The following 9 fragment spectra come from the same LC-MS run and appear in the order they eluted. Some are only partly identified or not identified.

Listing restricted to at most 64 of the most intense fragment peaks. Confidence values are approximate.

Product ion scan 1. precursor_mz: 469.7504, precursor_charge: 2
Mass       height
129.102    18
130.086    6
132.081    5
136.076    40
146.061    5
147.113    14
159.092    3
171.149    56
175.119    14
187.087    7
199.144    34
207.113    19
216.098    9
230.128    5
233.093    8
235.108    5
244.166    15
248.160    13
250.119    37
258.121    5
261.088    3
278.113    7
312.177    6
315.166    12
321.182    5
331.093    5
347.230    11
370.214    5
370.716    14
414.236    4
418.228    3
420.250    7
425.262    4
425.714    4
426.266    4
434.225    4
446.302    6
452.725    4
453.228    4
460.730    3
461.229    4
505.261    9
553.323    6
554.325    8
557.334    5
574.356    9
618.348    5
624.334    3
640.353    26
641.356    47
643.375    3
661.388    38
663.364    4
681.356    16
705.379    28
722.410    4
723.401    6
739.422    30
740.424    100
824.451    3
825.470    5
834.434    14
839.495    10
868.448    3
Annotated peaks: 147.113 is y1, 248.160 is y2, 347.230 is y3, 446.302 is y4, 574.356 is y5, 661.388 is y6, 824.451 is y7, 278.113 is b2, 129.102 is y1-H2O, 130.086 is y1-NH3, 557.334 is y5-NH3, 643.375 is y6-H2O, 261.088 is b2-NH3, 250.119 is a2, 315.166 is internal-SQV, 414.236 is internal-SQVV, 136.076 is imm Y
Best hit: NYSQVVTK
Confidence: 0.99
Modifications: none
Apparently also in the isolation window: VVVSQLHR (2+), giving 175.119 is y1, 199.144 is b2, 312.177 is y2, 425.262 is y3, 553.323 is y4, 640.353 is y5, 739.422 is y6

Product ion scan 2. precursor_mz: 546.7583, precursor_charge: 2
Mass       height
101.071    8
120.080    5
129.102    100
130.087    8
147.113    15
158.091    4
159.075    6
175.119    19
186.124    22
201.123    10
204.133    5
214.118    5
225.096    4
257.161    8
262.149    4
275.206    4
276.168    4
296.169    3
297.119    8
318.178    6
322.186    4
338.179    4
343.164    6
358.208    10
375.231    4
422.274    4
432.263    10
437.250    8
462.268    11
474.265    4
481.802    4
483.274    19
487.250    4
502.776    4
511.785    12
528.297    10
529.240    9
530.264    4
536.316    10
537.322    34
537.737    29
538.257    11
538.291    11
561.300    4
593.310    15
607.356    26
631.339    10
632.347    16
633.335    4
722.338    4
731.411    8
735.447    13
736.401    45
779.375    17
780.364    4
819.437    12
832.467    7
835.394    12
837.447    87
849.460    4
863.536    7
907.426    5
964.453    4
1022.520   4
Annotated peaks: 175.119 is y1, 262.149 is y2, 375.231 is y3, 462.268 is y4, 593.310 is y5, 779.375 is y7, 907.426 is y8, 964.453 is y9, 358.208 is y3-NH3, 297.119 is b3-NH3, 101.071 is a1, 158.091 is a2
Best hit: QGQGEMSLSR
Confidence: 0.90
Modifications: none

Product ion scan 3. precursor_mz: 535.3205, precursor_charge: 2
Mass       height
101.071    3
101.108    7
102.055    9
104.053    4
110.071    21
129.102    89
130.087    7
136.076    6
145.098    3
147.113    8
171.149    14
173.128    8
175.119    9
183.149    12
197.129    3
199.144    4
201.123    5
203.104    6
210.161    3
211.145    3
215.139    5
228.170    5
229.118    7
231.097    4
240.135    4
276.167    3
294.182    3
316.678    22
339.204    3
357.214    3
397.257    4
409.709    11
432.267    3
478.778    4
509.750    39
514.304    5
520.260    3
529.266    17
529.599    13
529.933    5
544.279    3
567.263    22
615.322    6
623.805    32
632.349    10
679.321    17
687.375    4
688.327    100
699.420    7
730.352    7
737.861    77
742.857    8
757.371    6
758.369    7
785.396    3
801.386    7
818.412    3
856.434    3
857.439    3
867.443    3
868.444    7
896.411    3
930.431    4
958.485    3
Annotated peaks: 175.119 is y1, 514.304 is y4, 699.420 is y6, 478.778 is y9++, 101.108 is imm K, 102.055 is imm E
Best hit: IGTVGKPLER
Confidence: 0.80
Other contenders: ITGVGKPLER 0.05

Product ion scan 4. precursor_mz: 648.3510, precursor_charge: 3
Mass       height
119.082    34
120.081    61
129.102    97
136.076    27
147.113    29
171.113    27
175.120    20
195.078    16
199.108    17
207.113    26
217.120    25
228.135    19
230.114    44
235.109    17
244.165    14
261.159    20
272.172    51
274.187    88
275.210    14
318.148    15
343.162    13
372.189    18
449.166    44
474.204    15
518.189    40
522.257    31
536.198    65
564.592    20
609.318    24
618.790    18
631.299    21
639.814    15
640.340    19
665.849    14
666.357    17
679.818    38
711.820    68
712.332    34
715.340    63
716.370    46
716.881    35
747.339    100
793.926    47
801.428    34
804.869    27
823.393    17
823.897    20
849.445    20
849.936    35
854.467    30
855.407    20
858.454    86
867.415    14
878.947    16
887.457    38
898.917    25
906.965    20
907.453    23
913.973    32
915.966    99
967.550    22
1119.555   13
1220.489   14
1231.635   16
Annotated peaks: 147.113 is y1, 261.159 is y2, 1231.635 is y10, 665.849 is y11++, 716.370 is y12++, 801.428 is y14++, 858.454 is y15++, 171.113 is b2, 228.135 is b3, 129.102 is y1-H2O, 372.189 is y3-H2O, 849.445 is y15-H2O++, 849.936 is y15-NH3++, 906.965 is y17-NH3++, 666.357 is y11++ isotope
Best hit: LGGNGLTVINNKKEDENK
Confidence: 0.90
Modifications: none

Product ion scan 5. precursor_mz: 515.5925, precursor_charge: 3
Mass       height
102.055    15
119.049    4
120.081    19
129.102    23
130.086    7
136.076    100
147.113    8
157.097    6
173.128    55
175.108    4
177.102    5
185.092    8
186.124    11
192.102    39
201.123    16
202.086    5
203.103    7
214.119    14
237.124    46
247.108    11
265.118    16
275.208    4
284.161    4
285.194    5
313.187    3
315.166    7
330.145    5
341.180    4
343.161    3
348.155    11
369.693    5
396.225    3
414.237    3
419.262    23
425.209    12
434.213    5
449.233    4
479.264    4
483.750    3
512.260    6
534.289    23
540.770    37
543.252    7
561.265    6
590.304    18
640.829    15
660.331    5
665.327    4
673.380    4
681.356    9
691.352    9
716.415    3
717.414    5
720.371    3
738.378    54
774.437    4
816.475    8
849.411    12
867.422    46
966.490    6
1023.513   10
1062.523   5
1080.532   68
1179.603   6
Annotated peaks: 147.113 is y1, 275.208 is y2, 419.262 is y4, 534.289 is y5, 681.356 is y6, 341.180 is y6++, 738.378 is y7, 369.693 is y7++, 867.422 is y8, 434.213 is y8++, 966.490 is y9, 483.750 is y9++, 1023.513 is y10, 512.260 is y10++, 1080.532 is y11, 540.770 is y11++, 1179.603 is y12, 590.304 is y12++, 640.829 is y13++, 691.352 is y14++, 265.118 is b2, 129.102 is y1-H2O, 130.086 is y1-NH3, 720.371 is y7-H2O, 849.411 is y8-H2O, 425.209 is y8-H2O++, 1062.523 is y11-H2O, 247.108 is b2-H2O, 348.155 is b3-H2O, 561.265 is b6-H2O, 660.331 is b7-H2O, 237.124 is a2, 157.097 is internal-VG, 173.128 is internal-TV-CO, 175.108 is internal-TT-CO, 185.092 is internal-TT-H2O, 201.123 is internal-TV, 203.103 is internal-TT, 214.119 is internal-VGG, 313.187 is internal-VGGV, 315.166 is internal-TVGG, 343.161 is internal-GGVE, 102.055 is imm E, 120.081 is imm F, 136.076 is imm Y
Best hit: YTTVGGVEGFDGSKK
Confidence: 0.99
Modifications: none

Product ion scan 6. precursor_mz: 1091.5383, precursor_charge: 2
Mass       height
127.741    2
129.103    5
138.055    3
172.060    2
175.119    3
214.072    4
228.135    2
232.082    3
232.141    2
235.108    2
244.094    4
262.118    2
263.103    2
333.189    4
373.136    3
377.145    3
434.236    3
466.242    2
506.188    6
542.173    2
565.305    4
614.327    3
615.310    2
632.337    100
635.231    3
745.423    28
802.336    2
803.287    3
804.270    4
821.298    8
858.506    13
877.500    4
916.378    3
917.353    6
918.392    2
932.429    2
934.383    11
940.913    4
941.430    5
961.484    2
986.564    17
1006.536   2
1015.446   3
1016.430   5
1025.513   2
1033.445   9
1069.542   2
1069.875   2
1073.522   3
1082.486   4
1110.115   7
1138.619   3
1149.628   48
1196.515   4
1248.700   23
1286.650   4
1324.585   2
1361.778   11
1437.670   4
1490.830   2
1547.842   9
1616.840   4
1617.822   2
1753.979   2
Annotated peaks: 175.119 is y1, 232.141 is y2, 333.189 is y3, 434.236 is y4, 632.337 is y6, 745.423 is y7, 858.506 is y8, 986.564 is y9, 1149.628 is y10, 1248.700 is y11, 1361.778 is y12, 1490.830 is y13, 1547.842 is y14, 263.103 is b2, 377.145 is b3, 506.188 is b4, 635.231 is b5, 821.298 is b7, 934.383 is b8, 1033.445 is b9, 1196.515 is b10, 1324.585 is b11, 1437.670 is b12, 614.327 is y6-H2O, 615.310 is y6-NH3, 1025.513 is y18-NH3++, 803.287 is b7-H2O, 804.270 is b7-NH3, 916.378 is b8-H2O, 917.353 is b8-NH3, 1015.446 is b9-H2O, 1016.430 is b9-NH3, 235.108 is a2, 244.094 is internal-NE, 262.118 is internal-FN, 373.136 is internal-NEE
Best hit: DFNEEGELVYQIIPTTTGR
Confidence: 0.99
Modifications: none

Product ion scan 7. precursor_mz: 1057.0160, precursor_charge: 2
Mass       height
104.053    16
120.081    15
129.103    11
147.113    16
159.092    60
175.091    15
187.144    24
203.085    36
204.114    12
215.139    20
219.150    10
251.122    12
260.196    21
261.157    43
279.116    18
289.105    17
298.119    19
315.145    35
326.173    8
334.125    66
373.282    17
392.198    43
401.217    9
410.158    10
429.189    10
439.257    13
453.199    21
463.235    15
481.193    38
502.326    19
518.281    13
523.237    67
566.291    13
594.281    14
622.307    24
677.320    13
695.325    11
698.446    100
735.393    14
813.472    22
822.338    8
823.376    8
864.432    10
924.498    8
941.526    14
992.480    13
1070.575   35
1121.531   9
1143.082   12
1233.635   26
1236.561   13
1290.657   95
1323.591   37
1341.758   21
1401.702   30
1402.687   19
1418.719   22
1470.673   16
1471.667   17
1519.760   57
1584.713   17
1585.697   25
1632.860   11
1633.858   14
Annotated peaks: 147.113 is y1, 260.196 is y2, 373.282 is y3, 502.326 is y4, 698.446 is y6, 813.472 is y7, 941.526 is y8, 1070.575 is y9, 1233.635 is y10, 1290.657 is y11, 1418.719 is y12, 1519.760 is y13, 1632.860 is y14, 203.085 is b2, 334.125 is b3, 481.193 is b4, 594.281 is b5, 695.325 is b6, 823.376 is b7, 129.103 is y1-H2O, 924.498 is y8-NH3, 1401.702 is y12-NH3, 677.320 is b6-H2O, 175.091 is a2, 453.199 is a4, 187.144 is internal-LT-CO, 215.139 is internal-LT, 251.122 is internal-MF-CO, 279.116 is internal-MF, 326.173 is internal-PVE, 392.198 is internal-MFL, 410.158 is internal-MMF, 439.257 is internal-PVEI, 523.237 is internal-MMFL, 104.053 is imm M, 120.081 is imm F, 1633.858 is y14 isotope
Best hit: AMMFLTQGYEQDPVEILK
Confidence: 0.90
Modifications: none

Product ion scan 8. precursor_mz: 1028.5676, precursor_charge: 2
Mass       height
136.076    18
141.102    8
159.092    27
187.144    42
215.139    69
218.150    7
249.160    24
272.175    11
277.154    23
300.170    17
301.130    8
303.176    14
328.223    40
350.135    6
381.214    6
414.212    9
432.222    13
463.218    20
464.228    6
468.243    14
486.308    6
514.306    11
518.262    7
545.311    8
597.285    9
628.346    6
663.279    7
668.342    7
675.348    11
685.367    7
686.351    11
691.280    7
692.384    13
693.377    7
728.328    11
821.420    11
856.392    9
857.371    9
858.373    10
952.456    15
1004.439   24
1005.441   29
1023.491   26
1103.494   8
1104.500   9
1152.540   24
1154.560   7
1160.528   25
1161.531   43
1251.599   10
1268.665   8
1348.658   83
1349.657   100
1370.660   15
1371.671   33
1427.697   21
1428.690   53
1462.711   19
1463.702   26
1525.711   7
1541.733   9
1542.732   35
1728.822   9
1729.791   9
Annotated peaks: 1268.665 is y11, 350.135 is b3, 136.076 is imm Y
Best hit: GYEVLLLDSPIISHLMQK
Confidence: 0.55
Apparently also in the isolation window: YLADMNPVEAMEFIEQR (2+), giving 277.154 is b2, 303.176 is y2, 432.222 is y3, 463.218 is b4, 821.420 is y6, 952.456 is y7, 1023.491 is y8, 1104.500 is b10, 1152.540 is y9, 1251.599 is y10, 1348.658 is y11

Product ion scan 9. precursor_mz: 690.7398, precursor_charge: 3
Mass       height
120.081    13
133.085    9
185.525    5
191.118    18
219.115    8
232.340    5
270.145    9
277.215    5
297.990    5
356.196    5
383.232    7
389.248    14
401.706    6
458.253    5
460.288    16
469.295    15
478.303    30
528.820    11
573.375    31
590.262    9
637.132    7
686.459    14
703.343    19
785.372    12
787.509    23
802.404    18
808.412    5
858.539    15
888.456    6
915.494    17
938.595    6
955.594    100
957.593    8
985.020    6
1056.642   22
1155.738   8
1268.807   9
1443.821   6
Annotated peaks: 389.248 is y3, 460.288 is y4, 573.375 is y5, 686.459 is y6, 787.509 is y7, 858.539 is y8, 955.594 is y9, 478.303 is y9++, 1056.642 is y10, 528.820 is y10++, 1268.807 is y12, 219.115 is b2, 590.262 is b5, 703.343 is b6, 802.404 is b7, 915.494 is b8, 469.295 is y9-H2O++, 785.372 is b7-NH3, 191.118 is a2, 270.145 is internal-TPA, 356.196 is internal-QNI, 383.232 is internal-PATL, 120.081 is imm F
Best hit: AFEQNIVIVTPATLLATLR
Confidence: 0.99
Modifications: none

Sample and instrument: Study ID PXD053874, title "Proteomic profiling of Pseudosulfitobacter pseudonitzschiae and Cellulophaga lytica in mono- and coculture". Species listed for the study: Cellulophaga lytica and Pseudosulfitobacter pseudonitzschiae. The study examines how coculture on agar affects the proteomes of the marine bacteria Pseudosulfitobacter pseudonitzschiae SW and Cellulophaga lytica PlyA2, which interact through microbial hitchhiking. Monocultures of each strain and cocultures were grown on rich marine agar, with four biological replicate plates per condition, and analysed by label-free shotgun proteomics. Experimental condition: material: cells from agar colonies; medium: RMAR agar (1.2% agar). The peptides result from digestion with trypsin. Measured on Orbitrap Exploris 480 (HCD).